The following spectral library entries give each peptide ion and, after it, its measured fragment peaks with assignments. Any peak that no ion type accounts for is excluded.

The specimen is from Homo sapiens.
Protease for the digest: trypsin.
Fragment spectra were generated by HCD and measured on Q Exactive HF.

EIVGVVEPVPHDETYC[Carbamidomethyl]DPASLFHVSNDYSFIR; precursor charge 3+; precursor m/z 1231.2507
[110.07, 2812] [imm. H]|[157.10, 1345] [internal VG]|[169.13, 1566] [internal PV-CO]|[175.12, 2445] [y1]|[197.13, 2054] [internal PV]
[215.14, 7466] [a2]|[229.12, 2047] [internal VE]|[235.12, 2228] [internal PH]|[243.13, 5532] [b2]|[256.17, 2756] [internal VGV]
[324.19, 2952] [b3-H2O]|[342.20, 1525] [b3]|[381.21, 2891] [b4-H2O]|[385.21, 4302] [internal GVVE]|[399.22, 5605] [b4]
[470.30, 3652] [a5]|[480.28, 2217] [b5-H2O]|[498.29, 5786] [b5]|[597.36, 2035] [b6]|[619.30, 2184] [y10(2+)]
[685.37, 6743] [y5]|[800.39, 1445] [y6]|[876.94, 6538] [y15(2+)]|[914.43, 1421] [y7]|[1001.47, 10000] [y8]
[1100.54, 5405] [y9]|[1237.60, 5581] [y10]|[1377.10, 1713] [y23-NH3(2+)]|[1384.66, 3865] [y11]|[1385.60, 8071] [y23(2+)]
[1483.68, 2070] [y25(2+)]|[1484.18, 4600] [y25(2+) iso1]|[1539.67, 1901] [y26-NH3(2+)]|[1752.87, 5537] [y15]
Posterior probability: 99%

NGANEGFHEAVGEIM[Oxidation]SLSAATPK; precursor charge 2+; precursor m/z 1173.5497
[110.07, 984] [imm. H]|[129.10, 1848] [y1-H2O]|[130.09, 774] [y1-NH3]|[147.11, 1993] [y1]|[172.07, 616] [b2]
[226.15, 1584] [y2-H2O]|[243.11, 711] [b3]|[244.17, 10000] [y2]|[345.21, 2842] [y3]|[398.24, 1129] [y4-H2O]
[416.25, 795] [y4]|[487.29, 872] [y5]|[574.32, 1842] [y6]|[656.78, 693] [b13(2+)]|[673.25, 773] [b7-NH3]
[774.43, 886] [y8]|[799.35, 1190] [a8]|[810.32, 782] [b8-NH3]|[827.34, 2317] [b8]|[928.38, 636] [a9]
[939.36, 702] [b9-NH3]|[956.38, 2620] [b9]|[1010.39, 651] [b10-NH3]|[1027.42, 2803] [b10]|[1109.46, 920] [b11-NH3]
[1126.49, 3044] [b11]|[1141.55, 2585] [precursor-CH4SO(2+)]|[1156.62, 1978] [y12-CH4SO]|[1165.05, 887] [precursor-NH3(2+)]|[1183.51, 583] [b12]
[1220.62, 1103] [y12]|[1255.68, 726] [y13-CH4SO]|[1312.55, 1470] [b13]|[1326.72, 924] [y14-CH4SO]|[1425.62, 991] [b14]
[1455.76, 815] [y15-CH4SO]
Posterior probability: 99%